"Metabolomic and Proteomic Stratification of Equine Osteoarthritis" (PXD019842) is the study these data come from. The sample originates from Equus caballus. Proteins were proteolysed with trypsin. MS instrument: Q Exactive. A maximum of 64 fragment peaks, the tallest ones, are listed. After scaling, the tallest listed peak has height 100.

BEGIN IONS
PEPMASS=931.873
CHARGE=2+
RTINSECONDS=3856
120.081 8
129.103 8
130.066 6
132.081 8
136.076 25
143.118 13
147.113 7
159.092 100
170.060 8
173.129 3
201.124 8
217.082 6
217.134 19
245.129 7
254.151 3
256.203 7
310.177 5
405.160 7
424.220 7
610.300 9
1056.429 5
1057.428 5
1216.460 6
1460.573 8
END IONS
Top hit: TDWPFC[Carbamidomethyl]SDEDWNYK (99%)
PTMs: carbamidomethylation on C6
Elemental formula: C84H107N19O28S
Theoretical neutral mass: 1861.7254 Da
Share of listed intensity explained: 80%
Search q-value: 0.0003
Source protein: Fibrinogen alpha chain (FGA, A0A3Q2HTG2)
Position in protein: 47-60
Organism: Equus caballus
Matched peaks: 147.113 (y1); 310.177 (y2); 424.220 (y3); 610.300 (y4); 1056.429 (y8); 1216.460 (y9); 1460.573 (y11); 217.082 (b2); 129.103 (y1-H2O); 217.134 (int(PF-CO)); 245.129 (int(PF)); 405.160 (int(PFC[Carbamidomethyl])); 120.081 (imm F); 136.076 (imm Y); 159.092 (imm W); 1057.428 (y8 isotope)